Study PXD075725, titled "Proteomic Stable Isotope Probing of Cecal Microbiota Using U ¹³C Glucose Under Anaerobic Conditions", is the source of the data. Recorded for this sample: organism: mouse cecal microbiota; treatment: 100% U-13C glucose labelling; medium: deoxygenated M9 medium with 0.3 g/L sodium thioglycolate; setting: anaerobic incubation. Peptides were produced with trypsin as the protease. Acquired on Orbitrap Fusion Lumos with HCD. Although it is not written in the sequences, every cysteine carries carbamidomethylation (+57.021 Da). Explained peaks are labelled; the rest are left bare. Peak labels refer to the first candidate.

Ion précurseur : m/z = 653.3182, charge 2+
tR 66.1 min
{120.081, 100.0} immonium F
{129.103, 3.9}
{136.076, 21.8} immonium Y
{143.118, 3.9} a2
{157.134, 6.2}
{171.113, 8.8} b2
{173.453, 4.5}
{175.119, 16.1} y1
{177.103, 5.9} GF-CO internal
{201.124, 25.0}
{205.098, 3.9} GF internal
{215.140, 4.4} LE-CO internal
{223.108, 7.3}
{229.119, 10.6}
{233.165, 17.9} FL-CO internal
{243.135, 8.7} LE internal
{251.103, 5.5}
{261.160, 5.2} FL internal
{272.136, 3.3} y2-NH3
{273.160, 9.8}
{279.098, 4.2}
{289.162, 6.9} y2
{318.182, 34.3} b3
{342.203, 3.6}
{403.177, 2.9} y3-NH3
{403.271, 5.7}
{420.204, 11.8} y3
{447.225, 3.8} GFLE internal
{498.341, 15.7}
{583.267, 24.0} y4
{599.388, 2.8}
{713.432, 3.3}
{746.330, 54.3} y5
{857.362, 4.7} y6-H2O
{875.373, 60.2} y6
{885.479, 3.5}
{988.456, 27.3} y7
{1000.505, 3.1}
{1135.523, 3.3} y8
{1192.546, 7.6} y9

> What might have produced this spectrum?
LGFLEYYMNR
Reliability: 99%
Alternatives: -

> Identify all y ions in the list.
y1, y2, y3, y4, y5, y6, y7, y8 and y9.

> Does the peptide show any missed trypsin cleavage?
No site was missed.